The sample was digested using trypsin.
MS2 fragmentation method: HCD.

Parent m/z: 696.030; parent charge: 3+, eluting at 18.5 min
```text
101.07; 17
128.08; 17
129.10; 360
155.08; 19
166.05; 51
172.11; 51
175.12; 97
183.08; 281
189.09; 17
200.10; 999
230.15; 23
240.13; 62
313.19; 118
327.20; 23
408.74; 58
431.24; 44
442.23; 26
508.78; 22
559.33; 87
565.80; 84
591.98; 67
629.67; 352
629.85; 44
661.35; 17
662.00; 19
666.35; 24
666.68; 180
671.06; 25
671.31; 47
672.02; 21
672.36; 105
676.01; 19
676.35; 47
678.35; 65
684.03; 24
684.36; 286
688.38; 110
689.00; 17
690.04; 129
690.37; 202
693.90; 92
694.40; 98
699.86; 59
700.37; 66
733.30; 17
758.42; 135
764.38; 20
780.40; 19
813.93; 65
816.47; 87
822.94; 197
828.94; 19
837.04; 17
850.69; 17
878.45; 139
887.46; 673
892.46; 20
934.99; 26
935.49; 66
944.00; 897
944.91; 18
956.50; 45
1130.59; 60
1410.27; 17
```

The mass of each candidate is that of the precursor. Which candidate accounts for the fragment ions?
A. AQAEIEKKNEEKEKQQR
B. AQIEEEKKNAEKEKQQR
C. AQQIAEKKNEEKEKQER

Option B: AQIEEEKKNAEKEKQQR.

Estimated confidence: high
Peak assignments:
200.10  b2
944.00  y15²⁺
887.46  y14²⁺
629.67  y15³⁺
183.08  b2-NH3
690.37  prec-NH3³⁺
822.94  y13²⁺
878.45  y14-H2O²⁺
758.42  y12²⁺
690.04  prec-H2O³⁺
313.19  b3
688.38  y5
672.36  y16³⁺
694.40  y11²⁺ 13C
175.12  y1
693.90  y11²⁺
816.47  y6
559.33  y4
565.80  y9²⁺
591.98  y14³⁺
700.37  b12²⁺ 13C
935.49  y15-NH3²⁺
813.93  y13-H2O²⁺
1130.59  y9
699.86  b12²⁺
408.74  y6²⁺
172.11  a2
956.50  b8
431.24  y3
629.85  y10²⁺
442.23  b4
934.99  y15-H2O²⁺
508.78  y8²⁺
764.38  b13²⁺
892.46  b15²⁺
101.07  Q immonium